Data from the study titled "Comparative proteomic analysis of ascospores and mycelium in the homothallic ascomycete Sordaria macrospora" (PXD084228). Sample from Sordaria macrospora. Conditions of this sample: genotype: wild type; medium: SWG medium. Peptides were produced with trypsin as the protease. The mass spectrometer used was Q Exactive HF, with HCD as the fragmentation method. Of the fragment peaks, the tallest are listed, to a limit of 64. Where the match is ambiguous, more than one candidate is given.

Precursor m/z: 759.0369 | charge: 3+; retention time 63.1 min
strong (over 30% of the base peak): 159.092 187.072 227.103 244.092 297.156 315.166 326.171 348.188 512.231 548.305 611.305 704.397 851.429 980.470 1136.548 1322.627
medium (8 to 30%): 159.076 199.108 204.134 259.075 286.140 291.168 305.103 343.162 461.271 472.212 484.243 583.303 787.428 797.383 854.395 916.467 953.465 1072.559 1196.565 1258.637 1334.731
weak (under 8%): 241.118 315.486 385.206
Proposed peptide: GEGVPEVGEVWGVEM[+15.9949]GVSLGSGK
Probability: 99%
Next best: none
Modified residues: oxidation on M15; Formula: C98H155N25O35S; Calculated mass: 2274.0838 Da; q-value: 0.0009; Protein match: Curved DNA-binding protein (SMACR_01860, A0A8S8ZYR5); Observed mass: 2274.089 Da; Residues whose order the peaks leave open: G1-E2, P5-E9, G16-V17, G22-K23
Ion assignments: [(204.134, "y_2"), (291.168, "y_3"), (348.188, "y_4"), (461.271, "y_5"), (548.305, "y_6"), (704.397, "y_8"), (851.429, "y_9"), (980.470, "y_10"), (1136.548, "y_12"), (1322.627, "y_13"), (187.072, "b_2"), (244.092, "b_3"), (343.162, "b_4"), (854.395, "b_9"), (953.465, "b_10"), (1196.565, "b_12"), (787.428, "y_9-CH4SO"), (1072.559, "y_12-CH4SO"), (1258.637, "y_13-CH4SO"), (159.076, "a_2"), (315.166, "a_4"), (199.108, "internal PE-CO"), (227.103, "internal PE"), (286.140, "internal EGV"), (326.171, "internal VPE"), (385.206, "internal VGEV"), (611.305, "internal PEVGEV"), (159.092, "imm. W")]